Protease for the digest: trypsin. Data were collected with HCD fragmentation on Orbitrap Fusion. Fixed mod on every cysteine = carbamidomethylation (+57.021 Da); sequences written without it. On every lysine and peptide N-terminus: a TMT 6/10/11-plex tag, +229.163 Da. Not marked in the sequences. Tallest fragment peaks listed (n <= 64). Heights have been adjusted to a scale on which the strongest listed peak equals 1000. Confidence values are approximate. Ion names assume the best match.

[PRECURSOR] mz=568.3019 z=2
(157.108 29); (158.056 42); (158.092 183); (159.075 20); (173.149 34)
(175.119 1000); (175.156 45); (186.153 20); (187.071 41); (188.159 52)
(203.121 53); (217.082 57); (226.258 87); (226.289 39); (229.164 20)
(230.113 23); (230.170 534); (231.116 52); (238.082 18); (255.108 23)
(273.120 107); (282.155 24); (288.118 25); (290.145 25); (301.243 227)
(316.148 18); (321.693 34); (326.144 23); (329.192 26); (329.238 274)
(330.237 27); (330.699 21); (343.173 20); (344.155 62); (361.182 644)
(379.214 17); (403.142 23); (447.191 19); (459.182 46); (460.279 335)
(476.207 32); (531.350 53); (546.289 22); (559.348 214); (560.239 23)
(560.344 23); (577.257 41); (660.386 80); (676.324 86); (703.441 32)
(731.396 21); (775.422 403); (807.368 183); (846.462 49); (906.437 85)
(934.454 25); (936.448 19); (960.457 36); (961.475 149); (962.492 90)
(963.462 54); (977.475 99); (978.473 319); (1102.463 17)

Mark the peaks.
175.119 [y1 +R] | 290.145 [y2 +D] | 361.182 [y3 +A] | 476.207 [y4 +D] | 577.257 [y5 +T] | 676.324 [y6 +V] | 807.368 [y7 +M] | 329.238 [b1 +V] | 460.279 [b2 +M] | 559.348 [b3 +V] | 660.386 [b4 +T] | 775.422 [b5 +D] | 846.462 [b6 +A] | 961.475 [b7 +D] | 157.108 [y1-H2O] | 158.092 [y1-NH3] | 273.120 [y2-NH3] | 343.173 [y3-H2O] | 344.155 [y3-NH3] | 459.182 [y4-NH3] | 560.239 [y5-NH3] | 301.243 [a1] | 531.350 [a3] | 159.075 [internal DA-CO] | 187.071 [internal DA] | 203.121 [internal MV-CO] | 217.082 [internal TD] | 231.116 [internal MV] | 288.118 [internal TDA] | 316.148 [internal VTD] | 403.142 [internal TDAD] | 447.191 [internal MVTD] | 230.170 [cleaved tag]

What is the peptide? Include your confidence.
1. VMVTDADR | confident

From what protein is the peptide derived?
General transcription factor II-I (GTF2I, P78347), residues 199 to 206.

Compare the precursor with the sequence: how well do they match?
By calculation the m/z is 568.3026, which means an error of -1.2 ppm.

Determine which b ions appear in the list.
b1, b2, b3, b4, b5, b6 and b7.